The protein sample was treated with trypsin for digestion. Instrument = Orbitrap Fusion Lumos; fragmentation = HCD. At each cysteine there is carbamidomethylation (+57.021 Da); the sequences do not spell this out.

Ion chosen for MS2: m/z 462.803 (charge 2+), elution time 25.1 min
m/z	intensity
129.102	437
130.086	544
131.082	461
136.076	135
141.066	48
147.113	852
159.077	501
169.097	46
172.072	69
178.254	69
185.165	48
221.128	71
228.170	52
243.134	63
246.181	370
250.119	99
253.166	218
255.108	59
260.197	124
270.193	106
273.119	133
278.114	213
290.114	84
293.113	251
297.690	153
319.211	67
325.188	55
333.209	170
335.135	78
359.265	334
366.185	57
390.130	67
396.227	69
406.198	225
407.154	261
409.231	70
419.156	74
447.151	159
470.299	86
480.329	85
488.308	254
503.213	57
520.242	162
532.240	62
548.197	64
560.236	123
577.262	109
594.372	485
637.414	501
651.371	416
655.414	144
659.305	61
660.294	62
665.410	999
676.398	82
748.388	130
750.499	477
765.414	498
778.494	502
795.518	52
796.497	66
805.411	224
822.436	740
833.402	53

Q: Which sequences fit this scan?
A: LRPINALK
How sure: fairly confident
Could also be: none

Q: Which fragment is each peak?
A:
m/z 665.41: b6
m/z 147.11: y1
m/z 130.09: y1-NH3
m/z 778.49: b7
m/z 637.41: a6
m/z 594.37: b5
m/z 750.50: a7
m/z 129.10: y1-H2O
m/z 253.17: b2-NH3
m/z 333.21: b6++
m/z 297.69: b5++
m/z 655.41: y6
m/z 260.20: y2
m/z 270.19: b2
m/z 480.33: b4
m/z 396.23: internal-PINA
m/z 325.19: internal-PIN

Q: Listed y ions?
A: y1, y2 and y6.

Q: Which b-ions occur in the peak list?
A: b2, b4, b5, b6 and b7.

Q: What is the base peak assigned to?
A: For m/z 665.410, the assignment is b6: the first 6 residues (LRPINA), charge 1+.